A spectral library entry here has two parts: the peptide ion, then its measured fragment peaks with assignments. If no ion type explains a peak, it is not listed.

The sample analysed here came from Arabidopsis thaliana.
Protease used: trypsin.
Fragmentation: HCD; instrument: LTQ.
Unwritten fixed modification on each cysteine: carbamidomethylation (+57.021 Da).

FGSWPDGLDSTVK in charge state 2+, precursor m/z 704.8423
120.081 405 imm F
129.102 94 y1-18
147.113 125 y1
159.091 922 imm W
201.123 72 int(TV)
205.097 213 b2
274.118 163 b3-18
292.129 268 b3
434.261 107 y4
460.197 120 b4-18
466.239 188 y9^2+
498.218 88 int(PDGLD)
719.393 159 y7
834.420 95 y8
931.471 999 y9
Probability: 99%

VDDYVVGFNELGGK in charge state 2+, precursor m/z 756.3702
120.081 568 imm F
129.102 330 y1-18
136.075 676 imm Y
143.118 286 int(LG-28)
147.113 231 y1
171.113 466 int(LG)
215.102 280 b2
244.092 184 int(NE)
251.102 359 int(DY-28)
261.156 379 y3
279.098 391 int(DY)
330.129 999 b3
374.243 270 y4
378.166 233 int(DYV)
394.123 433 int(DDY)
465.196 481 a4
493.192 602 b4
592.259 208 b5
821.413 932 y8
920.482 902 y9
1019.551 313 y10
Probability: 99%

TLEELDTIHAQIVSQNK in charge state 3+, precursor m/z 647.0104
101.071 106 imm Q
110.071 145 imm H
129.102 84 y1-18
147.112 56 y1
187.143 999 a2
215.138 309 b2
216.097 81 int(SQ)
243.131 50 int(LE)
259.091 68 int(EE)
261.156 97 y2
476.244 92 y4
512.779 61 y9^2+
575.310 49 y5
733.903 68 y13^2+
798.417 71 y14^2+
853.941 55 y15-18^2+
862.944 126 y15^2+
887.488 69 y8
1024.548 99 y9
Probability: 99%